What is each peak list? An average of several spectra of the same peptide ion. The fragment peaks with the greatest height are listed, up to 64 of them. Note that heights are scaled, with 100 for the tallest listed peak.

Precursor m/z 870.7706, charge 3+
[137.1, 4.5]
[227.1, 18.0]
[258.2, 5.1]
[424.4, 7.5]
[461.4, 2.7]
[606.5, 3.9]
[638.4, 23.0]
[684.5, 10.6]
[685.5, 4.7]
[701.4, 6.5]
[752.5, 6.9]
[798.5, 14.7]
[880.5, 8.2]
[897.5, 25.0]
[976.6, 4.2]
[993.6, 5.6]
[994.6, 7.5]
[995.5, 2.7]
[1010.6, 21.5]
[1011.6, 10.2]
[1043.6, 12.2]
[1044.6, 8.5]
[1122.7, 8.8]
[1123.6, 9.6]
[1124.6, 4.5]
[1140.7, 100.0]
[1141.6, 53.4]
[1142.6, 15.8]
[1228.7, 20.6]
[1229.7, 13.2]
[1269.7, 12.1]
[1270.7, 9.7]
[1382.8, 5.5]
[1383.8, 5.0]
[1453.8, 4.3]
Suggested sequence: DKDDPINVLFALEPEYLNTFEK
P(correct): 0.90
Alternatives: none
Mods: none; Calculated mass: 2609.2901 Da; Matched intensity: 87%; Bonds covered: 10 of 21
Peak identities:
[137.1, 4.5] [unassigned]
[227.1, 18.0] [b2-NH3]
[258.2, 5.1] [y2-H2O]
[424.4, 7.5] [unassigned]
[461.4, 2.7] [unassigned]
[606.5, 3.9] [unassigned]
[638.4, 23.0] [y5]
[684.5, 10.6] [b6]
[685.5, 4.7] [b6 iso1]
[701.4, 6.5] [unassigned]
[752.5, 6.9] [unassigned]
[798.5, 14.7] [b7]
[880.5, 8.2] [b8-NH3]
[897.5, 25.0] [b8]
[976.6, 4.2] [unassigned]
[993.6, 5.6] [b9-NH3]
[994.6, 7.5] [unassigned]
[995.5, 2.7] [unassigned]
[1010.6, 21.5] [b9]
[1011.6, 10.2] [b9 iso1]
[1043.6, 12.2] [y8]
[1044.6, 8.5] [y8 iso1]
[1122.7, 8.8] [y9-H2O]
[1123.6, 9.6] [y9-NH3]
[1124.6, 4.5] [y9-NH3 iso1]
[1140.7, 100.0] [y9]
[1141.6, 53.4] [y9 iso1]
[1142.6, 15.8] [unassigned]
[1228.7, 20.6] [b11]
[1229.7, 13.2] [b11 iso1]
[1269.7, 12.1] [y10]
[1270.7, 9.7] [y10 iso1]
[1382.8, 5.5] [y11]
[1383.8, 5.0] [y11 iso1]
[1453.8, 4.3] [y12]

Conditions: Sampled organism(s): Zea mays. Which fragmentation method? HCD. Fragments were measured at unit resolution, so match them within 0.5 m/z.